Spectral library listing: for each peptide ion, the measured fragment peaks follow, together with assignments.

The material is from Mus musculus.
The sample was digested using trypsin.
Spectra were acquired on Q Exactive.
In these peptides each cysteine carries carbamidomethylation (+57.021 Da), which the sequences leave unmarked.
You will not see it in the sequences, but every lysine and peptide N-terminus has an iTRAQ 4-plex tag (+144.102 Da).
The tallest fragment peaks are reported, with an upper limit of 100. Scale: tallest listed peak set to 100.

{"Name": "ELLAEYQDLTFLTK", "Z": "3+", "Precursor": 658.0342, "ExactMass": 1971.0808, "peakList": [[101.0710, 6, "immonium Q"], [102.0550, 3, "immonium E"], [104.0530, 3], [110.0710, 4], [120.0810, 33, "immonium F"], [131.0810, 3], [136.0760, 63, "immonium Y"], [145.1090, 11, "intact tag"], [159.0760, 3], [175.1190, 7], [178.1980, 3], [181.0610, 3], [181.0970, 6], [183.1490, 3], [197.1280, 4, "internal LT-H2O"], [201.1240, 8], [213.0870, 2], [215.1390, 7, "internal LT"], [217.1340, 2], [221.1290, 13, "internal TF-CO"], [227.0660, 5], [230.1130, 2], [233.1650, 6, "internal FL-CO"], [244.0930, 12, "internal QD"], [246.1570, 5, "a(1)"], [247.1080, 6], [249.1230, 5, "internal TF"], [258.1930, 4], [261.0870, 9], [261.1600, 4, "internal FL"], [263.1390, 12], [274.1520, 15, "b(1)"], [275.1030, 5], [279.1340, 4], [289.0820, 4], [291.2150, 49, "y(1)"], [292.1290, 11, "internal YQ"], [294.1450, 3], [312.1550, 9, "internal DLT-H2O"], [330.1650, 7, "internal DLT"], [344.1240, 3], [348.2360, 3], [350.2230, 3], [359.2410, 3, "a(2)"], [362.2080, 3, "internal LTF"], [374.2520, 6, "y(2)-H2O"], [387.2360, 30, "b(2)"], [390.1290, 9], [390.2590, 3], [391.2600, 4], [392.1280, 7], [392.2630, 88, "y(2)"], [402.2470, 3], [403.1630, 3], [407.1560, 14, "internal YQD"], [423.1880, 3], [423.2350, 4], [425.1270, 6], [441.1980, 3], [472.3250, 15, "a(3)"], [487.3370, 5, "y(3)-H2O"], [496.1660, 6], [500.3210, 54, "b(3)"], [505.3470, 54, "y(3)"], [553.7800, 3], [564.3560, 3], [567.2020, 3], [569.3550, 3], [570.3570, 3], [571.3570, 58, "b(4)"], [587.2870, 3], [634.4050, 4, "y(4)-H2O"], [635.3950, 4, "y(4)-NH3"], [652.3040, 6], [652.4150, 37, "y(4)"], [653.3090, 8], [660.8450, 3], [672.4060, 8, "a(5)"], [684.4200, 2], [685.4250, 3], [698.3960, 4], [699.4000, 5], [700.4000, 100, "b(5)"], [714.3220, 3], [735.4550, 4, "y(5)-H2O"], [748.4760, 3], [753.4630, 30, "y(5)"], [764.3420, 3], [780.3630, 5], [835.4710, 3, "a(6)"], [863.4640, 17, "b(6)"], [866.5510, 4, "y(6)"], [880.4900, 3], [894.4520, 3], [981.5740, 9, "y(7)"], [991.5180, 9, "b(7)"], [1088.5420, 2, "b(8)-H2O"], [1089.5341, 4], [1106.5490, 24, "b(8)"], [1302.6689, 4, "b(10)-H2O"]]}
P(correct): 0.99

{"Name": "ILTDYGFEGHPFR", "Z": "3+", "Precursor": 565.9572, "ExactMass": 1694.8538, "peakList": [[102.0550, 7, "immonium E"], [110.0710, 42, "immonium H"], [120.0810, 67, "immonium F"], [130.0650, 2], [136.0760, 57, "immonium Y"], [145.1080, 16, "intact tag"], [145.1140, 2], [158.0930, 5, "y(1)-NH3"], [159.0920, 3], [167.0930, 10, "internal GH-CO"], [175.1190, 36, "y(1)"], [177.1020, 8, "internal GF-CO"], [178.0610, 4], [190.0980, 2], [195.0880, 11, "internal GH"], [199.1810, 5], [205.0970, 2, "internal GF"], [217.0820, 2, "internal TD"], [217.1340, 8, "internal PF-CO"], [227.1760, 2], [230.1980, 7, "a(1)"], [235.1190, 3, "internal HP"], [245.1280, 7, "internal PF"], [249.1230, 3, "internal FE-CO"], [251.1030, 3], [258.1940, 18, "b(1)"], [262.1550, 4], [277.1180, 4, "internal FE"], [278.1250, 4], [278.6530, 7, "y(4)^2+"], [288.2030, 9], [289.1370, 5], [291.2150, 4], [305.1610, 7, "y(2)-NH3"], [306.1200, 4, "internal EGH-H2O"], [307.1640, 4, "y(5)^2+"], [312.1560, 3, "internal LTD-H2O"], [322.1870, 7, "y(2)"], [324.1300, 6, "internal EGH"], [330.1670, 2, "internal LTD"], [332.1720, 2], [334.1400, 2, "internal GFE"], [348.1840, 2], [359.2080, 5], [362.6800, 4, "y(6)-H2O^2+"], [364.1780, 3], [371.2780, 12, "b(2)"], [371.6850, 2, "y(6)^2+"], [401.2300, 5, "y(3)-H2O"], [402.2130, 24, "y(3)-NH3"], [419.1860, 3], [419.2400, 100, "y(3)"], [428.3000, 2], [443.2040, 3], [445.2200, 3, "y(7)^2+"], [447.2330, 2], [454.3150, 13, "b(3)-H2O"], [459.2470, 6], [462.2400, 4], [462.7400, 6], [471.1990, 2, "internal FEGH"], [472.3250, 8, "b(3)"], [473.7300, 2, "y(8)^2+"], [489.2590, 2], [489.3520, 2], [500.2250, 3], [528.2200, 3], [543.3280, 3], [555.2620, 2, "y(9)^2+"], [556.3000, 15, "y(4)"], [569.3430, 9, "b(4)-H2O"], [574.2740, 5], [585.3490, 2], [586.3520, 4], [587.3530, 95, "b(4)"], [596.2950, 3, "y(5)-NH3"], [605.2630, 2], [610.2960, 3], [613.3210, 57, "y(5)"], [663.2920, 2], [687.3590, 4], [722.4220, 6, "a(5)"], [724.3520, 9, "y(6)-H2O"], [725.3450, 4], [733.3230, 2], [742.3640, 34, "y(6)"], [750.4170, 13, "b(5)"], [789.4290, 3, "b(6)-H2O"], [807.4380, 44, "b(6)"], [847.3640, 3], [889.4330, 11, "y(7)"], [926.5130, 4, "a(7)"], [929.4280, 2, "y(8)-NH3"], [946.4540, 19, "y(8)"], [954.5060, 4, "b(7)"], [1083.5500, 2, "b(8)"], [1109.5170, 5, "y(9)"], [1140.5710, 2, "b(9)"], [1224.5430, 3, "y(10)"], [1325.5909, 3, "y(11)"]]}
P(correct): 0.99

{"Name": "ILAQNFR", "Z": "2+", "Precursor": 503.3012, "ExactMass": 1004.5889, "peakList": [[101.0710, 2, "immonium Q"], [102.0550, 1], [110.0710, 3], [112.0870, 1, "immonium R-NH3"], [120.0810, 5, "immonium F"], [130.0650, 1], [132.1020, 2], [136.0760, 4], [145.1080, 20, "intact tag"], [149.0450, 2], [158.0920, 4, "y(1)-NH3"], [159.0920, 2], [163.1190, 1], [175.1190, 12, "y(1)"], [186.1130, 3], [197.1290, 2], [199.1800, 1], [200.1030, 3], [202.1300, 2], [227.1760, 2], [230.1980, 4, "a(1)"], [231.1560, 2], [234.1240, 2], [242.1500, 2], [243.1090, 2], [243.1340, 2], [244.1780, 1], [246.1570, 3], [249.1600, 3], [258.1930, 7, "b(1)"], [259.1520, 30], [262.1180, 1], [274.1520, 1], [277.1550, 1], [281.0510, 4], [288.2030, 1], [291.2150, 15], [299.0620, 3], [305.1610, 3, "y(2)-NH3"], [313.1860, 1, "internal LAQ"], [314.1460, 2, "internal AQN"], [322.1870, 2, "y(2)"], [344.2410, 77], [344.9760, 2], [345.2250, 2], [348.2370, 1], [362.1950, 1], [362.2520, 2], [371.2520, 5], [371.2780, 3, "b(2)"], [372.2360, 100], [378.2460, 1], [388.2680, 2], [390.2830, 2], [402.1770, 1], [404.2990, 4], [412.2680, 1], [413.2720, 1], [415.0360, 1], [419.2040, 5, "y(3)-NH3"], [430.2800, 1], [431.2810, 1], [436.2300, 2, "y(3)"], [442.3150, 5, "b(3)"], [459.3410, 2], [474.2680, 4], [475.2820, 8], [487.3360, 3], [488.2470, 1], [517.3830, 1], [518.3310, 2], [547.2620, 2, "y(4)-NH3"], [564.2890, 4, "y(4)"], [570.3740, 3, "b(4)"], [598.3450, 3], [601.2740, 1], [603.3110, 9], [618.2950, 1, "y(5)-NH3"], [635.3260, 15, "y(5)"], [647.8810, 1], [674.3480, 8], [684.4170, 3, "b(5)"], [730.4040, 1], [731.3830, 2, "y(6)-NH3"], [742.4950, 1], [745.3850, 1], [748.4110, 38, "y(6)"], [793.3510, 1], [844.4690, 2], [860.5130, 2], [861.4960, 41]]}
P(correct): 0.99

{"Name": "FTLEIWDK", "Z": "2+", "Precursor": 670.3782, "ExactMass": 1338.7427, "peakList": [[101.0710, 5], [104.0530, 5], [110.0710, 21], [120.0810, 39, "immonium F"], [127.0870, 4], [129.1020, 4], [130.0650, 4], [133.0430, 4], [136.0760, 32], [145.1080, 35, "intact tag"], [157.0970, 4], [158.0920, 12], [159.0920, 14, "immonium W"], [163.1180, 7], [169.0970, 4], [169.1340, 5], [171.1130, 4], [175.1190, 51], [179.0480, 7], [183.1490, 9], [186.1240, 3], [188.1510, 13], [197.1280, 4], [199.1080, 4], [201.1230, 5], [211.1440, 5], [212.1030, 4], [216.1450, 24], [219.1130, 4], [226.1190, 4], [228.1830, 4], [246.1560, 6], [258.1930, 4], [276.1010, 12], [291.2150, 65, "y(1)"], [292.1780, 7, "b(1)"], [295.1420, 7], [296.1720, 5], [297.1560, 3], [301.1990, 4], [314.1820, 5], [331.2090, 100], [335.2210, 7], [352.1620, 8], [362.2530, 4], [363.2150, 19], [366.1810, 6], [370.1710, 7], [372.2370, 5], [374.1560, 5], [388.2660, 5], [390.2840, 6], [393.2260, 6, "b(2)"], [400.2310, 7], [404.2990, 6], [406.2410, 9, "y(2)"], [428.2250, 7], [428.2630, 5], [429.2050, 6], [446.1940, 4], [446.2350, 25], [459.2680, 3], [469.2430, 5], [482.2890, 18], [499.3000, 4], [506.3100, 5, "b(3)"], [510.2840, 24], [516.2880, 4], [527.3310, 6], [530.2570, 4], [534.1890, 4], [542.3460, 4], [547.2830, 10], [576.3130, 4], [581.3200, 36], [586.3290, 5], [590.3450, 3], [592.2540, 4], [592.3220, 15, "y(3)"], [596.3550, 4], [629.3720, 3], [632.4020, 4], [635.3530, 14, "b(4)"], [646.3550, 12], [694.4050, 13], [705.4100, 9, "y(4)"], [706.2950, 10], [759.4420, 14], [816.4680, 5], [828.5130, 6], [829.5200, 6], [830.4700, 22], [834.4470, 6, "y(5)"], [853.3300, 4], [879.4670, 4], [977.5420, 21], [1048.5820, 6, "y(7)"], [1124.6100, 21], [1194.6379, 6], [1195.6470, 40]]}
P(correct): 0.99

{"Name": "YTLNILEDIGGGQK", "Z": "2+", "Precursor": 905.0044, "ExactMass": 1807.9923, "peakList": [[110.0710, 24], [120.0810, 34], [133.0430, 12], [136.0760, 28, "immonium Y"], [145.1080, 68, "intact tag"], [145.1140, 8], [149.6130, 8], [149.6450, 8], [158.0920, 6], [159.0920, 11], [167.0810, 6], [169.1330, 7], [175.1190, 25], [183.1490, 7], [185.0920, 7], [195.1120, 7], [197.1280, 7], [201.1230, 12], [211.1440, 7], [212.1030, 6], [213.0870, 9], [217.1330, 14], [226.1180, 9], [227.1030, 10], [228.1340, 9, "internal IGG"], [228.1820, 16], [229.1180, 12], [230.1990, 7], [231.1570, 7], [245.1280, 17], [246.1560, 7], [258.1930, 13], [259.1520, 60], [288.2030, 19], [291.2150, 100, "y(1)"], [298.1390, 7], [308.1720, 22, "b(1)"], [344.1970, 14], [344.2410, 20], [348.2360, 47], [358.1590, 6, "internal LED"], [360.1550, 16], [372.2360, 61], [373.2200, 6], [391.2100, 8, "b(2)-H2O"], [401.2620, 8, "y(2)-H2O"], [402.2450, 8, "y(2)-NH3"], [404.2980, 22], [409.2200, 24, "b(2)"], [419.2730, 34, "y(2)"], [420.2350, 9], [443.3090, 13], [444.2560, 8], [451.2460, 24], [454.3140, 19], [459.2230, 6], [471.3050, 23], [472.3270, 20], [473.2390, 22], [476.2970, 18, "y(3)"], [478.2770, 9], [504.2950, 6, "b(3)-H2O"], [522.3060, 15, "b(3)"], [533.3150, 17, "y(4)"], [535.2600, 11], [550.3120, 10], [566.3420, 22], [572.3070, 7], [574.4050, 21], [585.3570, 15], [586.3310, 78], [588.2640, 8], [590.3380, 47, "y(5)"], [602.3420, 6], [603.3640, 31], [604.2390, 9], [605.3160, 10], [606.3040, 12], [608.3510, 8, "a(4)"], [621.3490, 10], [636.3480, 69, "b(4)"], [653.3730, 39], [689.4320, 16], [703.4220, 39, "y(6)"], [716.4510, 31], [719.3880, 7], [749.4320, 22, "b(5)"], [752.4430, 20], [758.3900, 6], [790.4100, 8], [818.4500, 18, "y(7)"], [830.4490, 7], [841.4300, 9], [881.4900, 15], [929.4760, 8, "y(8)-H2O"], [947.4900, 12, "y(8)"], [980.5500, 7], [1060.5740, 19, "y(9)"], [1224.6760, 25], [1287.6940, 8, "y(11)"]]}
P(correct): 0.99